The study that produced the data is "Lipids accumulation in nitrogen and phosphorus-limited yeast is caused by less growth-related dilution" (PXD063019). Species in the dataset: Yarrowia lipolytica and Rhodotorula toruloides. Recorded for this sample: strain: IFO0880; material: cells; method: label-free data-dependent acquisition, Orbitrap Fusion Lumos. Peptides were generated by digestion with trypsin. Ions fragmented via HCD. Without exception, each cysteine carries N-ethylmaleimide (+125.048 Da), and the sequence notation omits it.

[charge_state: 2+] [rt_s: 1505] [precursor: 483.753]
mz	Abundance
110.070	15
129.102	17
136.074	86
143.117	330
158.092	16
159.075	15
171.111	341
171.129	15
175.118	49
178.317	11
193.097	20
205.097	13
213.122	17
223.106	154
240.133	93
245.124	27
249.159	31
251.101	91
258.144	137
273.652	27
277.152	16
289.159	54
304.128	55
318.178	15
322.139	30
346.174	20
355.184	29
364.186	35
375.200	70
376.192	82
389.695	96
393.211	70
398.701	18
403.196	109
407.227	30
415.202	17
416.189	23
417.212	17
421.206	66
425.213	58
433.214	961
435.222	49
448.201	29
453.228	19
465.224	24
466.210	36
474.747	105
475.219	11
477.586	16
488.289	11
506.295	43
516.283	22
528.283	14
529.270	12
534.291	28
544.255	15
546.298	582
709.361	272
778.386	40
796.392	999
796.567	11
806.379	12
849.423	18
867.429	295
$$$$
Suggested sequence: VASYIGSGGR, probability 0.99
Chemical formula: C41H67N13O14; Monoisotopic mass: 965.4930 Da; Explained intensity: 93%; Bond coverage: 8 of 9; Neutral mass: 965.491 Da
Ion assignments: 175.118: y1 | 289.159: y3 | 376.192: y4 | 433.214: y5 | 546.298: y6 | 273.652: y6^2 | 709.361: y7 | 355.184: y7^2 | 796.392: y8 | 398.701: y8^2 | 867.429: y9 | 171.111: b2 | 258.144: b3 | 421.206: b4 | 534.291: b5 | 158.092: y1-NH3 | 415.202: y5-H2O | 416.189: y5-NH3 | 528.283: y6-H2O | 529.270: y6-NH3 | 346.174: y7-H2O^2 | 778.386: y8-H2O | 389.695: y8-H2O^2 | 849.423: y9-H2O | 425.213: y9-H2O^2 | 240.133: b3-H2O | 403.196: b4-H2O | 516.283: b5-H2O | 143.117: a2 | 393.211: a4 | 506.295: a5 | 474.747: parent-H2O^2 | 159.075: int. AS | 223.106: int. SY-CO | 249.159: int. YI-CO | 251.101: int. SY | 277.152: int. YI | 304.128: int. ASY-H2O | 322.139: int. ASY | 364.186: int. SYI | 435.222: int. ASYI | 136.074: imm. Y